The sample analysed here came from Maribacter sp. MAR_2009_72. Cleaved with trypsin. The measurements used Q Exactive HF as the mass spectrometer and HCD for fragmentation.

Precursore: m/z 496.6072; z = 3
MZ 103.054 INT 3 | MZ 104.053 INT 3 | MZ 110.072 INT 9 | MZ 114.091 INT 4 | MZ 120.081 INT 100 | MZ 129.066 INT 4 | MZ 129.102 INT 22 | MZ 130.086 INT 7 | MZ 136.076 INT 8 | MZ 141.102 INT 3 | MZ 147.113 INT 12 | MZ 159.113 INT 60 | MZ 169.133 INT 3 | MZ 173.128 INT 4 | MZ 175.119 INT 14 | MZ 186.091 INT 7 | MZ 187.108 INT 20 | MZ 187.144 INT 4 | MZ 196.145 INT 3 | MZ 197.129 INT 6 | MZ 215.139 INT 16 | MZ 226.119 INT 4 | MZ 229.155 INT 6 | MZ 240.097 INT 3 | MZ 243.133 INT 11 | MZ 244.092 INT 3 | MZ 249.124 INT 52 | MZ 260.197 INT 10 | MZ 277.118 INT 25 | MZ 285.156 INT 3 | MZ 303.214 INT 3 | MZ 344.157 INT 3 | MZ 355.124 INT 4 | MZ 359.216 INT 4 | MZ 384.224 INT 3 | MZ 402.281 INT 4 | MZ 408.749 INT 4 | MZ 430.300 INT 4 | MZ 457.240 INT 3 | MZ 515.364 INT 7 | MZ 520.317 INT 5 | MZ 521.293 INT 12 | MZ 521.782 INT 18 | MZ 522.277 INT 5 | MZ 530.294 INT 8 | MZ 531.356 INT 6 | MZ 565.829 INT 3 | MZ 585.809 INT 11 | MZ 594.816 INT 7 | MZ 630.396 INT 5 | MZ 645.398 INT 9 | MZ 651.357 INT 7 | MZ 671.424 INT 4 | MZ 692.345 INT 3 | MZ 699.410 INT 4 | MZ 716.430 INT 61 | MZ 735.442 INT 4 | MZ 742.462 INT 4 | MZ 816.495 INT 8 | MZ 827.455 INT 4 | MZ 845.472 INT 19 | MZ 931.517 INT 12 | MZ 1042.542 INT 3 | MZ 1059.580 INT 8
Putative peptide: SVLEQDVSDLVKR
Confidence: high, 99%
Modified residues: none; Molecular formula: C63H110N18O23; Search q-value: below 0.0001; Observed mass: 1486.800 Da; Order taken from the database: S1-V2
Fragment assignments:
- 159.113: a2
- 175.119: y1
- 187.108: b2
- 303.214: y2
- 359.216: y6²⁺
- 402.281: y3
- 408.749: y7²⁺
- 515.364: y4
- 521.293: y9-H2O²⁺
- 521.782: y9-NH3²⁺
- 530.294: y9²⁺
- 585.809: y10-H2O²⁺
- 594.816: y10²⁺
- 630.396: y5
- 651.357: y11²⁺
- 699.410: y6-H2O
- 816.495: y7
- 931.517: y8
- 1042.542: y9-NH3
- 1059.580: y9